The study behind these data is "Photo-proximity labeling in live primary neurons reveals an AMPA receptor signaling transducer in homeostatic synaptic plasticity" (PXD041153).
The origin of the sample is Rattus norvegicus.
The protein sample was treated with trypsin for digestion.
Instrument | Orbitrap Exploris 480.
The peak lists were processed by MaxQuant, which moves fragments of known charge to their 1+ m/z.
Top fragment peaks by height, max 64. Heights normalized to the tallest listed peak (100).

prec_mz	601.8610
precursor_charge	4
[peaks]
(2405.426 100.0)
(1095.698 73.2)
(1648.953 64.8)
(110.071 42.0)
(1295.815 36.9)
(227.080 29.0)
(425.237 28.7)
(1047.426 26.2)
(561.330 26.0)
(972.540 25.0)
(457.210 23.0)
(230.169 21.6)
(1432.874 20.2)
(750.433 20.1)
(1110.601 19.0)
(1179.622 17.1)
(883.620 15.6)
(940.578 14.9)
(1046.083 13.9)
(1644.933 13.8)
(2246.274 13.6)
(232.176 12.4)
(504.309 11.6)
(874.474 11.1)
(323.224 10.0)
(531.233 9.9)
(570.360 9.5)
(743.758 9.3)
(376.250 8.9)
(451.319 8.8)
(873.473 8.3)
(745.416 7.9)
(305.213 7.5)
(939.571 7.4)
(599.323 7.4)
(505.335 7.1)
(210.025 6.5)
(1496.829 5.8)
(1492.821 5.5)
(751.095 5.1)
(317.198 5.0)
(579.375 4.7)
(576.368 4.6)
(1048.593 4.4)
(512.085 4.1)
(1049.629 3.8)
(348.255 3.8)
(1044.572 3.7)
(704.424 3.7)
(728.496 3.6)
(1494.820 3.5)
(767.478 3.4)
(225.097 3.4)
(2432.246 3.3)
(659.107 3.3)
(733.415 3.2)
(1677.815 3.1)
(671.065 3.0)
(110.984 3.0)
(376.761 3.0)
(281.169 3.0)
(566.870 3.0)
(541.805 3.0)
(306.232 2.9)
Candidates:
1. [TMTpro]-AQGPSQVHSLPDK[TMTpro]K[TMTpro] - 99%
Modifications: a TMTpro tag on the N-terminus, a TMTpro tag on K13 and a TMTpro tag on K14 | Calculated monoisotopic mass: 2403.4056 Da | Intensity explained: 33% | Backbone bonds with an ion: 10 of 13
Fragment annotation: H immonium at 110.071, whole tag at 305.213, a1 at 348.255, b1 at 376.250, y1 at 451.319, b2 at 504.309, b3 at 561.330, b5 at 745.416, b6 at 873.473, y2 at 883.620, b7 at 972.540, y4 at 1095.698, y6 at 1295.815, y7 at 1432.874